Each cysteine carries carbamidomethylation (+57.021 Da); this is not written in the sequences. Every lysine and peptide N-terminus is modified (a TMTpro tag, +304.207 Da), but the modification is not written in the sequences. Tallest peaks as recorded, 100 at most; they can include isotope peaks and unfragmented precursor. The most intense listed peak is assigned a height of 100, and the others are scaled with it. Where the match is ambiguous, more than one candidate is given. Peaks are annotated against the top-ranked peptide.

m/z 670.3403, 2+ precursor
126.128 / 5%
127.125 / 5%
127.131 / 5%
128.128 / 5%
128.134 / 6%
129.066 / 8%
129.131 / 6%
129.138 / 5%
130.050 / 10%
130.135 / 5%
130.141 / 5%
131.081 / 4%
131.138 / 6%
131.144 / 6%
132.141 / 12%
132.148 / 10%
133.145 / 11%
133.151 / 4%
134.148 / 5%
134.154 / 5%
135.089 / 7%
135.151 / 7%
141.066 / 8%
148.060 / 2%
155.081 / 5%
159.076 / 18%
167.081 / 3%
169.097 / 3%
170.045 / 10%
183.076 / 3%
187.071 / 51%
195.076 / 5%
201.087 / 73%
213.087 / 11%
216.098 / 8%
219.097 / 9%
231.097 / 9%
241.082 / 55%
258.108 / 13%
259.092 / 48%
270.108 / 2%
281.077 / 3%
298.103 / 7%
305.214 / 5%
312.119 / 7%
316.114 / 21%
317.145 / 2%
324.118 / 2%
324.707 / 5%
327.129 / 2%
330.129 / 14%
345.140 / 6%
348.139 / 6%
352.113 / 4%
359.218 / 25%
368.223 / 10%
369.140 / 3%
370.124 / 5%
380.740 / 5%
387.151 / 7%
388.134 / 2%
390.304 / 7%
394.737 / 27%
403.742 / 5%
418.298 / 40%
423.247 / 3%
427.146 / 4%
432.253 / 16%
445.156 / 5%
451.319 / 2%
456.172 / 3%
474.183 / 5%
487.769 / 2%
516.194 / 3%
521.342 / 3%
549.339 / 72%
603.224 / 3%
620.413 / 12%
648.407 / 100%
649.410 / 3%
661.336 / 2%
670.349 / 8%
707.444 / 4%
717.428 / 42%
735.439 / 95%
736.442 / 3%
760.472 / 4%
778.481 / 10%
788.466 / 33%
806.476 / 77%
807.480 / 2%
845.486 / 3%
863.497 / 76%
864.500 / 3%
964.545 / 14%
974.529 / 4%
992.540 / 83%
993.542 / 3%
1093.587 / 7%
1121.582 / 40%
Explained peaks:
- y2 +EA, 219.097
- y3 +E, 348.139
- b1 +L, 418.298
- b2 +M, 549.339
- b3 +V, 648.407
- b4 +S, 735.439
- b5 +A, 806.476
- b6 +G, 863.497
- b7 +E, 992.540
- b8 +E, 1121.582
- y2-H2O, 201.087
- y3-H2O, 330.129
- y5-H2O, 516.194
- b4-H2O, 717.428
- b5-H2O, 788.466
- b6-H2O, 845.486
- b7-H2O, 974.529
- a1, 390.304
- a2, 521.342
- a3, 620.413
- a4, 707.444
- a5, 778.481
- a7, 964.545
- a8, 1093.587
- p-H2O^2, 661.336
- internal AG, 129.066
- internal SA-CO, 131.081
- internal SA-H2O, 141.066
- internal SA, 159.076
- internal GE, 187.071
- internal SAG, 216.098
- internal EE-CO, 231.097
- internal EE-H2O, 241.082
- internal AGE, 258.108
- internal EE, 259.092
- internal GEE-H2O, 298.103
- internal GEE, 316.114
- internal SAGE, 345.140
- internal EEE-H2O, 370.124
- internal AGEE, 387.151
- internal EEE, 388.134
- internal GEEE, 445.156
- tag ion, 305.214
- reporter, 126.128
- reporter, 127.125
- reporter, 127.131
- reporter, 128.128
- reporter, 128.134
- reporter, 129.131
- reporter, 129.138
- reporter, 130.135
- reporter, 130.141
- reporter, 131.138
- reporter, 131.144
- reporter, 132.141
- reporter, 132.148
- reporter, 133.145
- reporter, 133.151
- reporter, 134.148
- reporter, 134.154
- reporter, 135.151
- b3 iso1, 649.410
- b4 iso1, 736.442
- b5 iso1, 807.480
- b6 iso1, 864.500
- b7 iso1, 993.542
Peptide: LMVSAGEEEA (99%)
Modifications: only the fixed ones
Calculated mass: 1338.6662 Da
Explained intensity: 85%
Bond coverage: 8 of 9
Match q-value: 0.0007
Protein match: Sphingomyelin phosphodiesterase 3 (Smpd3, Q9JJY3)
Location: 646-655
Organism: Mus musculus

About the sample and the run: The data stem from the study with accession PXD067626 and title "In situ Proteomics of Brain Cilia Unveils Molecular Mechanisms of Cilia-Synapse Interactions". Source species: Mus musculus. Recorded for this sample: extract: streptavidin-enriched biotinylated proteins; fraction: fraction 1. The peptides come from proteins digested with trypsin. The fragmentation method was HCD.